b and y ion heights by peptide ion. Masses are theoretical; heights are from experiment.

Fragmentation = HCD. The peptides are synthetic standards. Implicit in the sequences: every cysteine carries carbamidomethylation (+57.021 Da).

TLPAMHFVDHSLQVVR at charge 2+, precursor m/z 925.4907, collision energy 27
175.119: 7 y1;
215.139: 6 b2;
614.398: 5 y5;
651.328: 8 b6;
668.860: 11 y11^2+;
701.430: 6 y6;
734.380: 7 y12^2+;
798.397: 12 b7;
818.425: 100 y14^2+;
838.489: 19 y7;
953.516: 13 y8;
1012.492: 5 b9;
1052.585: 7 y9;
1199.653: 20 y10;
1336.712: 11 y11;
1635.842: 6 y14

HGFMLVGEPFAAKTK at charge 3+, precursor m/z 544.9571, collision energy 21
343.178: 12 b6^2+;
371.689: 14 b7^2+;
381.729: 100 y7^2+;
436.210: 4 b8^2+;
447.293: 6 y4;
473.197: 4 b4;
474.761: 12 y9^2+;
518.330: 4 y5;
524.295: 2 y10^2+;
586.281: 33 b5;
665.398: 11 y6;
685.349: 32 b6;
719.892: 3 y13^2+;
742.370: 22 b7;
748.403: 6 y14^2+;
762.451: 67 y7;
871.413: 57 b8;
948.515: 17 y9

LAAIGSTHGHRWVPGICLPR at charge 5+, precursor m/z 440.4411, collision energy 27
136.589: 3 y2^2+;
175.119: 23 y1;
185.128: 41 b2;
256.166: 15 b3;
272.172: 100 y2;
273.147: 8 y4^2+;
369.250: 2 b4;
385.256: 46 y3;
406.726: 5 y7^2+;
462.918: 3 b13^3+;
514.276: 12 b15^3+;
528.949: 2 y13^3+;
545.286: 70 y4;
605.314: 3 b17^3+;
610.650: 15 y16^3+;
644.339: 8 b12^2+;
648.344: 5 y17^3+;
693.873: 19 b13^2+;
724.391: 2 y12^2+;
770.910: 61 b15^2+;
812.445: 6 y7;
827.452: 8 b16^2+

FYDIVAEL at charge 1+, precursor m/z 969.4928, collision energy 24
261.145: 5 y2;
311.139: 7 b2;
332.182: 4 y3;
426.166: 68 b3;
431.250: 18 y4;
539.250: 87 b4;
544.334: 6 y5;
638.318: 100 b5;
659.361: 4 y6;
709.356: 77 b6;
822.424: 1 y7;
838.398: 92 b7

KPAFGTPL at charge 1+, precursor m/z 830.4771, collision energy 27
226.155: 3 b2;
229.155: 11 y2;
297.192: 6 b3;
330.202: 2 y3;
444.261: 11 b4;
501.282: 9 b5;
534.292: 2 y5;
602.330: 100 b6;
605.329: 3 y6;
699.382: 7 b7;
702.382: 12 y7

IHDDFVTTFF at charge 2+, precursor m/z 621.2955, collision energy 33
166.086: 89 y1;
251.150: 25 b2;
313.155: 100 y2;
366.177: 10 b3;
481.204: 19 b4;
628.273: 95 b5;
727.341: 76 b6;
828.389: 11 b7;
929.436: 22 b8

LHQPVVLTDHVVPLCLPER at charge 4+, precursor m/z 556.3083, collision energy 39
175.119: 43 y1;
201.111: 15 y3^2+;
251.150: 74 b2;
304.162: 8 y2;
379.209: 63 b3;
401.214: 100 y3;
407.225: 2 y10^3+;
514.298: 37 y4;
570.812: 38 b10^2+;
575.330: 8 b5;
620.346: 31 b11^2+;
669.880: 26 b12^2+;
674.329: 41 y5;
787.413: 2 y6;
884.466: 8 y7;
986.538: 2 y17^2+;
1003.557: 14 b9;
1239.684: 3 b11